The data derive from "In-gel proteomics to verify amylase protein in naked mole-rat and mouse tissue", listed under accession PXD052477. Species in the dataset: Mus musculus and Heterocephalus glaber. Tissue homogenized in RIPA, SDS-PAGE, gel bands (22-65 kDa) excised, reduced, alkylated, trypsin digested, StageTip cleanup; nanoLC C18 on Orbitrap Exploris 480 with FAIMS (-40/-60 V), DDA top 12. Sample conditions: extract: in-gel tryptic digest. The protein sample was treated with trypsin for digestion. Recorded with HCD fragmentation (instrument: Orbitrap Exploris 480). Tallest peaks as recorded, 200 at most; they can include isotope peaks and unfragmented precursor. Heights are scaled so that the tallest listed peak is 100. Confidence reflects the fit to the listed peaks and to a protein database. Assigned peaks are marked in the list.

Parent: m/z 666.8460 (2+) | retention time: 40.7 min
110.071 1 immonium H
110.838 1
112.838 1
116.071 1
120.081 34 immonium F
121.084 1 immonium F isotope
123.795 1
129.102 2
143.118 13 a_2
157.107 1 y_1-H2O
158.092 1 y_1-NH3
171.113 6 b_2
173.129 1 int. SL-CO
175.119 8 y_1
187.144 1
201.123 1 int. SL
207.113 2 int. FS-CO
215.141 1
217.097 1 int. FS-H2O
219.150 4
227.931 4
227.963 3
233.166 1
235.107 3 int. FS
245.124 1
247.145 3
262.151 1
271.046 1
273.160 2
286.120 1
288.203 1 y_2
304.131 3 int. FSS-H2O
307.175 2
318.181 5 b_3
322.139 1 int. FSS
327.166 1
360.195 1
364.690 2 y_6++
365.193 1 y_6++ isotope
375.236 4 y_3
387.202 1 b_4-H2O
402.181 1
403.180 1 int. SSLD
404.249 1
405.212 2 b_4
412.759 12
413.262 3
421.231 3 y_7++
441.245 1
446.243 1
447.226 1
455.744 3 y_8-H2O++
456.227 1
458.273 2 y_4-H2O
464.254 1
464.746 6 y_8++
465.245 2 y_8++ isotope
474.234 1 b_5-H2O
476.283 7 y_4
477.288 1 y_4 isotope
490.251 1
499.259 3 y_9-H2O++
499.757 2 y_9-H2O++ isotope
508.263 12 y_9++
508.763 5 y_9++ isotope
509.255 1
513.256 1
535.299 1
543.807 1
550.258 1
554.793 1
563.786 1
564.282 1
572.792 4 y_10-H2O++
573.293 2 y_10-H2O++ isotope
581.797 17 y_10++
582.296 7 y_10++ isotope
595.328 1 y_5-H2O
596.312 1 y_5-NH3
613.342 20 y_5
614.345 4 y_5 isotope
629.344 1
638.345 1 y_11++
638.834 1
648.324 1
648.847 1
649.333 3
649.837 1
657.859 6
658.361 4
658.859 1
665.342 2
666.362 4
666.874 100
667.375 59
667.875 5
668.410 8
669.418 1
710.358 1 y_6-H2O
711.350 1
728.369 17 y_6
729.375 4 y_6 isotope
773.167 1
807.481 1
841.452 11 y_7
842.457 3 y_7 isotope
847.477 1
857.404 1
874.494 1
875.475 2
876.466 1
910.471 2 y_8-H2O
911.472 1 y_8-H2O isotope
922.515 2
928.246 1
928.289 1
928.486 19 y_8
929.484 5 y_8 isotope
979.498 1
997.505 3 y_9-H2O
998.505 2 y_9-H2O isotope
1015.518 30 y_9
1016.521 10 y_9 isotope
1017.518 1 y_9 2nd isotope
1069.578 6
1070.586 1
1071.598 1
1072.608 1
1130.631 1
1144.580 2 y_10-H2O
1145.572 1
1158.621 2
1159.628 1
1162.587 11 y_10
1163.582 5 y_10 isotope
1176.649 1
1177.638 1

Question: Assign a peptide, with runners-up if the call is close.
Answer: {"GLFSSLDHTSIR": "90%"}

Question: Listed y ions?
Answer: y1, y2, y3, y4, y5, y6, y7, y8, y9, y10 and y11.